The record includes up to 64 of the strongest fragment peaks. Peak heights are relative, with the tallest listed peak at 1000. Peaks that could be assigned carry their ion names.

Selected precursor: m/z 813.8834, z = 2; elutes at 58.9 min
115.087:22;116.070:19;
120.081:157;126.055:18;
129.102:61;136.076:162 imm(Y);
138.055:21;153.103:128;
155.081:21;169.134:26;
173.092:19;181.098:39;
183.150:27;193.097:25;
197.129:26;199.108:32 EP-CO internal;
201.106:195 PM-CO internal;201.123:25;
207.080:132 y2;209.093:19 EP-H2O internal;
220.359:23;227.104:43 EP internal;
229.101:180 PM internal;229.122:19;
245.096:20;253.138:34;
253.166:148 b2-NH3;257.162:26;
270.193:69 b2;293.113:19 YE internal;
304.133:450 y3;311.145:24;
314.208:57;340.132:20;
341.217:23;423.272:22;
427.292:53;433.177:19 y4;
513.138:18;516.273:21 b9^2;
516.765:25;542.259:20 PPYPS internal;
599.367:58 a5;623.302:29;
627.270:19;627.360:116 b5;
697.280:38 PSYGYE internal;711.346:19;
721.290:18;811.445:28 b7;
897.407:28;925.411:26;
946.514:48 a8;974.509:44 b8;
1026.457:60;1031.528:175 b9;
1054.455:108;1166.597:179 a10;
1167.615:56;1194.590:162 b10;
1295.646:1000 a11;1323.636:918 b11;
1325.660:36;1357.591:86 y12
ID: IRPPYPSYGYEPMG
Confidence in the match: 99%
Formula: C76H107N17O21S; Backbone bonds with an ion: 8 of 13; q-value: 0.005; Protein's organism: Homo sapiens; Observed mass: 1625.752 Da

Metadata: Organism of origin: Homo sapiens. Measurement was carried out with no protease digestion. Instrument | Q Exactive.